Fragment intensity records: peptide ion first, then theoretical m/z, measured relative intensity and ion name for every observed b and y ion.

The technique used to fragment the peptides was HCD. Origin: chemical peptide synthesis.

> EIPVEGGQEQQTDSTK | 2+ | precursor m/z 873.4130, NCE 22
	243.134,20 (b2)
	335.193,10 (y3)
	551.267,10 (y5)
	568.298,20 (b5)
	654.289,20 (y12++)
	679.326,10 (y6)
	752.350,999 (y14++)
	807.384,10 (y7)
	936.427,10 (y8)
	1121.507,10 (y10)
	1178.528,50 (y11)
	1307.571,20 (y12)
	1503.692,10 (y14)

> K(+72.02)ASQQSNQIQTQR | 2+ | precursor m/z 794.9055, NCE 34
	175.119,322 (y1)
	272.160,585 (b2)
	303.178,190 (y2)
	359.193,497 (b3)
	404.225,601 (y3)
	487.251,124 (b4)
	532.284,693 (y4)
	615.310,96 (b5)
	645.368,413 (y5)
	702.342,45 (b6)
	773.426,237 (y6)
	816.385,40 (b7)
	887.469,371 (y7)
	944.443,46 (b8)
	974.501,999 (y8)
	1102.560,675 (y9)
	1230.619,257 (y10)
	1317.651,802 (y11)
	1388.688,246 (y12)

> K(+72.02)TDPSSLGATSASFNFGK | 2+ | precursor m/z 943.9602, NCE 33
	147.113,59 (y1)
	204.134,185 (y2)
	302.171,339 (b2)
	351.203,239 (y3)
	417.198,665 (b3)
	465.246,293 (y4)
	515.254,14 (y10++)
	601.283,62 (b5)
	612.314,215 (y5)
	688.315,46 (b6)
	699.346,322 (y6)
	735.865,92 (y15++)
	770.383,193 (y7)
	801.399,124 (b7)
	857.415,341 (y8)
	858.420,90 (b8)
	929.457,43 (b9)
	958.463,402 (y9)
	1029.500,227 (y10)
	1030.505,65 (b10)
	1086.521,999 (y11)
	1199.605,291 (y12)
	1286.638,279 (y13)
	1373.670,178 (y14)
	1470.722,631 (y15)
	1585.749,132 (y16)
	1686.797,30 (y17)

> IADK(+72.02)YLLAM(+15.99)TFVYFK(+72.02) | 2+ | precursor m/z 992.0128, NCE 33
	185.128,14 (b2)
	219.134,50 (y1)
	300.155,367 (b3)
	366.202,66 (y2)
	512.246,63 (y7++)
	529.266,258 (y3)
	628.334,259 (y4)
	775.403,90 (y5)
	776.419,48 (b6)
	1208.623,950 (b10)
	1355.692,999 (b11)

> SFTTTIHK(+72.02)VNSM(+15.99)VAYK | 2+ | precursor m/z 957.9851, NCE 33
	147.113,965 (y1)
	235.108,557 (b2)
	310.176,999 (y2)
	336.155,265 (b3)
	381.213,844 (y3)
	480.282,233 (y4)
	632.821,482 (y10++)
	644.830,314 (b11++)
	714.349,234 (y6)
	788.394,440 (b7)
	828.392,424 (y7)
	927.460,473 (y8)
	988.510,372 (b8)
	1087.578,888 (b9)
	1127.577,474 (y9)
	1201.621,671 (b10)
	1264.635,606 (y10)
	1377.719,203 (y11)

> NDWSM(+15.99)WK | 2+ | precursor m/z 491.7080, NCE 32
	147.113,180 (y1)
	230.077,390 (b2)
	333.192,330 (y2)
	377.173,20 (y5++)
	416.156,80 (b3)
	480.228,160 (y3)
	567.260,999 (y4)
	753.339,519 (y5)
	836.303,10 (b6)
	868.366,170 (y6)

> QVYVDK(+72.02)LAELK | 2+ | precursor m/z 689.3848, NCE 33
	147.113,299 (y1)
	228.134,385 (b2)
	260.197,379 (y2)
	387.242,12 (y6++)
	389.239,166 (y3)
	391.198,147 (b3)
	444.755,20 (y7++)
	460.277,413 (y4)
	494.290,17 (y8++)
	573.361,260 (y5)
	575.821,14 (y9++)
	605.293,26 (b5)
	773.477,384 (y6)
	888.504,999 (y7)
	987.572,471 (y8)
	1150.635,847 (y9)
	1249.704,42 (y10)

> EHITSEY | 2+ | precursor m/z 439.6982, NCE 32
	182.081,999 (y1)
	267.109,859 (b2)
	380.193,579 (b3)
	481.241,150 (b4)
	568.273,90 (b5)
	697.315,60 (b6)

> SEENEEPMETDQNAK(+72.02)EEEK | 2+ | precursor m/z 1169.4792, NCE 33
	147.113,196 (y1)
	217.082,294 (b2)
	346.124,130 (b3)
	460.167,107 (b4)
	534.241,211 (y4)
	589.210,186 (b5)
	734.357,192 (y5)
	805.394,139 (y6)
	810.857,129 (y13++)
	919.437,231 (y7)
	1047.495,136 (y8)
	1263.570,238 (y10)
	1392.613,159 (y11)
	1523.653,127 (y12)
	1620.706,999 (y13)